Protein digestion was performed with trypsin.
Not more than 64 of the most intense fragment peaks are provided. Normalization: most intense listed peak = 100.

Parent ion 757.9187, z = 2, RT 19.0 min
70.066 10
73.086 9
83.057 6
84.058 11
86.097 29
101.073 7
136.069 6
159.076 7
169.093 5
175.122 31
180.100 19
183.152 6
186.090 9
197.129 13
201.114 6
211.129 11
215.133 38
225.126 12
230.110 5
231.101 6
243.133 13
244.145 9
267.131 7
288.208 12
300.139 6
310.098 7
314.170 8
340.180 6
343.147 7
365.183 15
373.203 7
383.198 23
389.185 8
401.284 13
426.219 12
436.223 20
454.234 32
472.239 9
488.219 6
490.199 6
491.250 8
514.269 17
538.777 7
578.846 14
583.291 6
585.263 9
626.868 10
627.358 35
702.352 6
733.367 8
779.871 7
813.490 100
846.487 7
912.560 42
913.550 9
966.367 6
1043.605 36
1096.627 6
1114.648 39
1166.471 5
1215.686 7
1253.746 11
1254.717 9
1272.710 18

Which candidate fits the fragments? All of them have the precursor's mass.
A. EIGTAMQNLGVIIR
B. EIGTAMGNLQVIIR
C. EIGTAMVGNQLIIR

Final answer: C, EIGTAMVGNQLIIR. Matched b and y ions by option: 10 for A, 10 for B and 12 for C.

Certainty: firm
Assigned peaks: {"immonium L/I": 86.097, "immonium Q": 101.073, "GT internal": 159.076, "y(1)": 175.122, "a(2)": 215.133, "b(2)-18": 225.126, "GTA internal": 230.110, "b(2)": 243.133, "y(2)": 288.208, "b(4)-18": 383.198, "y(3)": 401.284, "b(5)-18": 454.234, "b(5)": 472.239, "b(6)-18": 585.263, "b(7)": 702.352, "y(7)": 813.490, "y(8)": 912.560, "y(8) isotope": 913.550, "y(9)": 1043.605, "y(10)": 1114.648, "y(11)": 1215.686, "y(12)-18": 1254.717, "y(12)": 1272.710}